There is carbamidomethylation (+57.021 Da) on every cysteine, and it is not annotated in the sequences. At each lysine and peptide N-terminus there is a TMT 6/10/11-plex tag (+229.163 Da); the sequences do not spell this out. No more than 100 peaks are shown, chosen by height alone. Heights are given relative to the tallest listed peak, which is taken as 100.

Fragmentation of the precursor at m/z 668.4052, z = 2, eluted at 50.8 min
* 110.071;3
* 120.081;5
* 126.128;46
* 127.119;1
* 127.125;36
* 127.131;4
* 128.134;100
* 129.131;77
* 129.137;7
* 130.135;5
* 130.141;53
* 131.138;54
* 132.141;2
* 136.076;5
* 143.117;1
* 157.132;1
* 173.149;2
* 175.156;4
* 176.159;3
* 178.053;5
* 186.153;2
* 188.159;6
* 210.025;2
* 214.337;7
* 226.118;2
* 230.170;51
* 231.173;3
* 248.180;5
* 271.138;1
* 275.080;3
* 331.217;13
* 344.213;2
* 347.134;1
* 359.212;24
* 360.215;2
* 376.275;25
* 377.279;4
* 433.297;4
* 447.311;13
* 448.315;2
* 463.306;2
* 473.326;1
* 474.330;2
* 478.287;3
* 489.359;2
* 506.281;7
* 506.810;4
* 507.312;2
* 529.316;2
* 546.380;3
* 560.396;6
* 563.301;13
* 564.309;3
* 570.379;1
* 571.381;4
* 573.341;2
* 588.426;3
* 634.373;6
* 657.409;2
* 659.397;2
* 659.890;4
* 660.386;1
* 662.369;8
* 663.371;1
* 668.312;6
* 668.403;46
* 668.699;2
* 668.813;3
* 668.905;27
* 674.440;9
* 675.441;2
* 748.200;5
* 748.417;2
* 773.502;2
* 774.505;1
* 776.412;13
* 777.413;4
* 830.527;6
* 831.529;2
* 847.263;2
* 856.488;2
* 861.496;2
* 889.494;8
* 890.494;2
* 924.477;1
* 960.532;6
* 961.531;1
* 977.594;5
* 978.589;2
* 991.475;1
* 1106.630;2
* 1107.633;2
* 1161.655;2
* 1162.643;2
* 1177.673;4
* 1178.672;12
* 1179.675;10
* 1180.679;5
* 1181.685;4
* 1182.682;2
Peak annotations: 120.08 [Imm-F], 126.13 [reporter ion], 127.12 [reporter ion], 127.13 [reporter ion], 127.13 [reporter ion], 128.13 [reporter ion], 129.13 [reporter ion], 129.14 [reporter ion], 130.14 [reporter ion], 130.14 [reporter ion], 131.14 [reporter ion], 132.14 [reporter ion M+1], 230.17 [tag ion], 231.17 [tag ion M+1], 271.14 [internal GVN], 331.22 [a1], 359.21 [b1], 360.22 [b1 M+1], 376.28 [y1], 377.28 [y1 M+1], 447.31 [y2], 448.32 [y2 M+1], 478.29 [a2], 506.28 [b2], 560.40 [y3], 563.30 [b3], 564.31 [b3 M+1], 634.37 [a4], 657.41 [y4-17], 659.40 [precursor-18(2+)], 659.89 [precursor-17(2+)], 660.39 [precursor-17(2+) M+1], 662.37 [b4], 663.37 [b4 M+1], 668.40 [precursor(2+)], 668.91 [precursor(2+) M+1], 674.44 [y4], 675.44 [y4 M+1], 748.42 [a5], 773.50 [y5], 774.51 [y5 M+1], 776.41 [b5], 777.41 [b5 M+1], 830.53 [y6], 831.53 [y6 M+1], 861.50 [a6], 889.49 [b6], 890.49 [b6 M+1], 960.53 [b7], 961.53 [b7 M+1], 977.59 [y7]
What it could be: {"EFGVNLAK": 0.99}
Mods: only the fixed ones
Share of listed intensity explained: 83%

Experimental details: The proteins had been digested by trypsin.